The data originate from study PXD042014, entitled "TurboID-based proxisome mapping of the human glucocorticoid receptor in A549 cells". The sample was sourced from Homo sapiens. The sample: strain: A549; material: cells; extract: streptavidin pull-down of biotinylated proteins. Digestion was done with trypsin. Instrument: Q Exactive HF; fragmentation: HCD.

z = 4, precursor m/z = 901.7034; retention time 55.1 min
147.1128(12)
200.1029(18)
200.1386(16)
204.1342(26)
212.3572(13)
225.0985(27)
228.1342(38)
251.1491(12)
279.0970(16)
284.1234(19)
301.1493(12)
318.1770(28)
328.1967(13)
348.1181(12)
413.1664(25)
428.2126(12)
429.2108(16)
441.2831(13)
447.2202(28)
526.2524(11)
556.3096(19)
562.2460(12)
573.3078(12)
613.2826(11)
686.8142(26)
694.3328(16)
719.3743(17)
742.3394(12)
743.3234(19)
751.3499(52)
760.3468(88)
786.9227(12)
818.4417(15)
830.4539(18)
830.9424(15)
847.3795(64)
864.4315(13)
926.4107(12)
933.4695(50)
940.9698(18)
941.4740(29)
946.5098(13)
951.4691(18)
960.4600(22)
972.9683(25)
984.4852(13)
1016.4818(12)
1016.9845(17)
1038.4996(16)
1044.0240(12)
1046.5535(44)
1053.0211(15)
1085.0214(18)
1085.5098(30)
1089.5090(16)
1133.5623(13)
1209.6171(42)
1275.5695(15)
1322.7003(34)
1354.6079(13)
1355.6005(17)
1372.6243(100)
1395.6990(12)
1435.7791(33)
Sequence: KAQLDYVDLYLIHSPM[+15.9949]SLKPGEELSPTDENGK, probability 99%
PTMs: oxidation on M16; Matched intensity: 79%; Bond coverage: 24 of 31; Residues whose order the peaks leave open: K1-A2, P15-K19, G21-E22, P26-T27
Peak labels:
| m/z | ion |
|---|---|
| 147.11 | y1 |
| 204.13 | y2 |
| 318.18 | y3 |
| 447.22 | y4 |
| 562.25 | y5 |
| 760.35 | y7 |
| 847.38 | y8 |
| 960.46 | y9 |
| 1089.51 | y10 |
| 1275.57 | y12 |
| 1372.62 | y13 |
| 686.81 | y13++ |
| 972.97 | y18++ |
| 1016.48 | y19++ |
| 1085.02 | y20++ |
| 200.14 | b2 |
| 328.20 | b3 |
| 441.28 | b4 |
| 556.31 | b5 |
| 719.37 | b6 |
| 818.44 | b7 |
| 933.47 | b8 |
| 1046.55 | b9 |
| 1209.62 | b10 |
| 1322.70 | b11 |
| 1435.78 | b12 |
| 786.92 | b13++ |
| 301.15 | y3-NH3 |
| 429.21 | y4-H2O |
| 742.34 | y7-H2O |
| 743.32 | y7-NH3 |
| 1354.61 | y13-H2O |
| 1355.60 | y13-NH3 |
| 940.97 | y18-CH4SO++ |
| 984.49 | y19-CH4SO++ |
| 1044.02 | b18-NH3++ |
| 200.10 | internal AQ |
| 225.10 | internal HS |
| 251.15 | internal IH |
| 279.10 | internal DY |
| 284.12 | internal PGE |
| 413.17 | internal PGEE |
| 428.21 | internal AQLD |
| 526.25 | internal PGEEL |
| 573.31 | internal PM[+15.9949]SLK |
| 613.28 | internal PGEELS |
| 941.47 | y18-CH4SO++ iso1 |
| 1016.98 | y19++ iso1 |
Another precursor seems to contribute: GGGGSFGYSYGGGSGGGFSASSLGGGFGGGSR, charge 3, m/z 902.39; its peaks: y9 751.35, y10 864.43, y11 951.47, y12 1038.50